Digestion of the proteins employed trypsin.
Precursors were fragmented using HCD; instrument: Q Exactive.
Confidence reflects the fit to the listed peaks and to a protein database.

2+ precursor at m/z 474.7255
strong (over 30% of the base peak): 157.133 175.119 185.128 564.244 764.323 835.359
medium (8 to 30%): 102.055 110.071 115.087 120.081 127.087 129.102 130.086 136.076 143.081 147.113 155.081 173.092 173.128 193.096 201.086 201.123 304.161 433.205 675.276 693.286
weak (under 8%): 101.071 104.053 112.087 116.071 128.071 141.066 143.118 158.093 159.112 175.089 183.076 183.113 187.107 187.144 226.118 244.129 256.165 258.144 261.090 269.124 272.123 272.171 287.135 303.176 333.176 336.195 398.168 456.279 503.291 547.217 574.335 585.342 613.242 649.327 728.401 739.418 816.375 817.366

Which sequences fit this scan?
LAAEMEER
Match confidence: 0.99
Next best: none in contention

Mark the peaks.
175.119: y1+; 304.161: y2+; 433.205: y3+; 564.244: y4+; 693.286: y5+; 764.323: y6+; 835.359: y7+; 185.128: b2+; 256.165: b3+; 158.093: y1-NH3+; 287.135: y2-NH3+; 547.217: y4-NH3+; 675.276: y5-H2O+; 157.133: a2+; 115.087: internal-AA-CO; 143.081: internal-AA; 173.092: internal-AE-CO; 183.076: internal-AE-H2O; 201.086: internal-AE; 261.090: internal-EM; 272.123: internal-AAE; 102.055: immonium E; 104.053: immonium M; 112.087: immonium R-NH3